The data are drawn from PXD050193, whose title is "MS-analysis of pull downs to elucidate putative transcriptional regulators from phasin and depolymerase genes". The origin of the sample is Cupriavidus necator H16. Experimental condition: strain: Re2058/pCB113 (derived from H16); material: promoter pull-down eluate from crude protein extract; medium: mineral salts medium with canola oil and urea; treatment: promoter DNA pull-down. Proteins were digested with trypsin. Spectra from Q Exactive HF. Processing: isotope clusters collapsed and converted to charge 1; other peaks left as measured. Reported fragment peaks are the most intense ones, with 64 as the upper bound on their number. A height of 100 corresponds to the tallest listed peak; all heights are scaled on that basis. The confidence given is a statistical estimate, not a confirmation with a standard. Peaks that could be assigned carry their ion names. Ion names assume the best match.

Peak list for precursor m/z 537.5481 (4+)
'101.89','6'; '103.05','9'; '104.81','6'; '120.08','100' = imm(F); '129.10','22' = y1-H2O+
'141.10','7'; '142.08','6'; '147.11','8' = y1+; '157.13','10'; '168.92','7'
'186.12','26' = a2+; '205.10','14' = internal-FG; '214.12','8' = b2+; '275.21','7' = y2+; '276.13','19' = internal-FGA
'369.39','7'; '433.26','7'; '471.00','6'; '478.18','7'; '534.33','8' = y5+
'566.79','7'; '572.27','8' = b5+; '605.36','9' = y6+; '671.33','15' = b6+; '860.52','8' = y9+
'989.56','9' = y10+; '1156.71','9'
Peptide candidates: {"NVDKDVVFGALEAALASATKK": "highly likely, 90%"}
Mods: none
Monoisotopic mass: 2146.1634 Da
Mass error: -0.0 ppm
Intensity explained: 74%
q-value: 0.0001
Protein: Transcription termination/antitermination protein NusA (nusA, Q0K9B8)
Species: Cupriavidus necator
Precursor neutral mass: 2146.163 Da